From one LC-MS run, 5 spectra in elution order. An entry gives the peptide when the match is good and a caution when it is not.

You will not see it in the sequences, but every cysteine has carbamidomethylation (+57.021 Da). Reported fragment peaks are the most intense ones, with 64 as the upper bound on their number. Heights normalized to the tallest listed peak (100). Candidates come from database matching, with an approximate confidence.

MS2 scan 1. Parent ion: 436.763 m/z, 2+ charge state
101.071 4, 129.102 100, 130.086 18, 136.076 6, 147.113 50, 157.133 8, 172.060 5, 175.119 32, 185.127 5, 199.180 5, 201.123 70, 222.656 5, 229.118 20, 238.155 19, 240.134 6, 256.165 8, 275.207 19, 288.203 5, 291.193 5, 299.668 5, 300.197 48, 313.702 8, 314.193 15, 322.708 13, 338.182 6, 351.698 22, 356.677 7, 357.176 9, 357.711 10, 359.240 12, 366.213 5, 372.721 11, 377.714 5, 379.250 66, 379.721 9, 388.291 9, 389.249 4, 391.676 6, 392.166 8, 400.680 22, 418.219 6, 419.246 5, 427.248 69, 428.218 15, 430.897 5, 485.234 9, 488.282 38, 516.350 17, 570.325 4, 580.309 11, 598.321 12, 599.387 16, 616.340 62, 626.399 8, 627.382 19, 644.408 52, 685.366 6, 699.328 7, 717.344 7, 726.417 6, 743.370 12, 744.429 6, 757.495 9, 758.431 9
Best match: DLQQLKK
Assignment confidence: very high, 99%
Chemical formula: C38H69N11O12 | Monoisotopic mass: 871.5127 Da | Cleavages seen: 6 of 6 | Order not shown by the fragments: none
Fragment assignments: 129.102 (y1-H2O+), 201.123 (a2+), 379.250 (y6++), 644.408 (y5+), 147.113 (y1+), 229.118 (b2+), 275.207 (y2+), 627.382 (y5-NH3+), 130.086 (y1-NH3+), 516.350 (y4+), 314.193 (y5-NH3++), 322.708 (y5++), 598.321 (b5+), 580.309 (b5-H2O+), 485.234 (b4+), 357.176 (b3+), 757.495 (y6+), 388.291 (y3+), 726.417 (b6+), 101.071 (imm Q), 570.325 (a5+)

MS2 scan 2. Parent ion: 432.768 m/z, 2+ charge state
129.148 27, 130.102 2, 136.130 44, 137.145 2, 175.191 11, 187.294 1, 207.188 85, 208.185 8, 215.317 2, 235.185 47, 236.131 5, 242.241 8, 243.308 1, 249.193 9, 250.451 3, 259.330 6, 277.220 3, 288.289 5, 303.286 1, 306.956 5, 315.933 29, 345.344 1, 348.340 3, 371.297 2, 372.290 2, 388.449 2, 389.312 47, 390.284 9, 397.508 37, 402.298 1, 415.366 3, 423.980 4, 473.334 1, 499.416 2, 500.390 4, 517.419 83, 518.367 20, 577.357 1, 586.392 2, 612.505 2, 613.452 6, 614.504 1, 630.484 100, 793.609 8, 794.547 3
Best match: AYLKTIR
Assignment confidence: low, 60%
Fragment assignments: none made

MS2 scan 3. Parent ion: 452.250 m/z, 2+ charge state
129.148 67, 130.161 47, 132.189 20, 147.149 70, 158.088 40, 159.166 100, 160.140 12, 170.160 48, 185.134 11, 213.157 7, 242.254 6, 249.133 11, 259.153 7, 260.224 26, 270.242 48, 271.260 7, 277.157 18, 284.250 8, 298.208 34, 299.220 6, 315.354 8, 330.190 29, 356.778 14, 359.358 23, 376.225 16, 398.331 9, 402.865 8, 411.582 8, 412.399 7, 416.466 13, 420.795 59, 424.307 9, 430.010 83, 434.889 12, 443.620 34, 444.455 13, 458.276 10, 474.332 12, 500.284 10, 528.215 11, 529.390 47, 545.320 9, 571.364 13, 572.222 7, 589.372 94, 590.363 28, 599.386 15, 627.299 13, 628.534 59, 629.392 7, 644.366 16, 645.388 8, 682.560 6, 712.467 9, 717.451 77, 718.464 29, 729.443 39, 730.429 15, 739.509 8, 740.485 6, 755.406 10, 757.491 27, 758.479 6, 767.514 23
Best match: WKDDVIK
Assignment confidence: low, 60%
Fragment assignments: 528.215 (b4-NH3+)

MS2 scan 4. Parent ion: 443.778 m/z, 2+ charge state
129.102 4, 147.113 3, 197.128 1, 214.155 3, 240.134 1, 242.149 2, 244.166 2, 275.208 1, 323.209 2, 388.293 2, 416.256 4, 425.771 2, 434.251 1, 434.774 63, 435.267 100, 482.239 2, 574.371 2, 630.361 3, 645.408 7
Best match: QIAWIKK
Assignment confidence: very high, 99%
Chemical formula: C43H71N11O9 | Monoisotopic mass: 885.5436 Da | Cleavages seen: 5 of 6 | Order not shown by the fragments: Q1-I2
Fragment assignments: 435.267 (p-NH3++), 434.774 (p-H2O++), 645.408 (y5+), 129.102 (y1-H2O+), 147.113 (y1+), 214.155 (a2+), 242.149 (b2+), 388.293 (y3+), 574.371 (y4+), 323.209 (y5++), 482.239 (b4-NH3+), 275.208 (y2+)

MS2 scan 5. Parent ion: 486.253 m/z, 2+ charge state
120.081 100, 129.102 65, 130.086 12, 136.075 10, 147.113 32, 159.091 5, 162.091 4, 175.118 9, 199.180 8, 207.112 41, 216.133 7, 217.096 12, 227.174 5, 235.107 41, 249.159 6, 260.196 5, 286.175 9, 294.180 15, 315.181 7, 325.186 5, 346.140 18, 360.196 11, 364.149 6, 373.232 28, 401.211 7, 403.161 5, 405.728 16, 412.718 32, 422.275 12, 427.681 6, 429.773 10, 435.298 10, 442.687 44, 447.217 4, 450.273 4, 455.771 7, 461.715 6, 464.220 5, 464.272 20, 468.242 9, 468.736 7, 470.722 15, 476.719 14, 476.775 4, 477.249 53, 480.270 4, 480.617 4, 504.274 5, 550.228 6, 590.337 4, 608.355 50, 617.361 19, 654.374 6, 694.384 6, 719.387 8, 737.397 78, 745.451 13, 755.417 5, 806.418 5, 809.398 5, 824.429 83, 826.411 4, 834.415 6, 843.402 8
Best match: FSEWKFK
Assignment confidence: very high, 99%
Chemical formula: C49H66N10O11 | Monoisotopic mass: 970.4913 Da | Cleavages seen: 6 of 6 | Order not shown by the fragments: none
Fragment assignments: 120.081 (imm F), 824.429 (y6+), 737.397 (y5+), 129.102 (y1-H2O+), 477.249 (p-H2O++), 608.355 (y4+), 235.107 (b2+), 207.112 (a2+), 412.718 (y6++), 147.113 (y1+), 346.140 (b3-H2O+), 294.180 (y2+), 422.275 (y3+), 217.096 (b2-H2O+), 130.086 (y1-NH3+), 360.196 (y5-H2O++), 719.387 (y5-H2O+), 315.181 (int WK), 550.228 (b4+), 364.149 (b3+), 806.418 (y6-H2O+), 159.091 (imm W), 403.161 (int SEW)

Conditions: The sample: run type: standard. Precursors were fragmented using HCD. Sample: chemically synthesised peptides.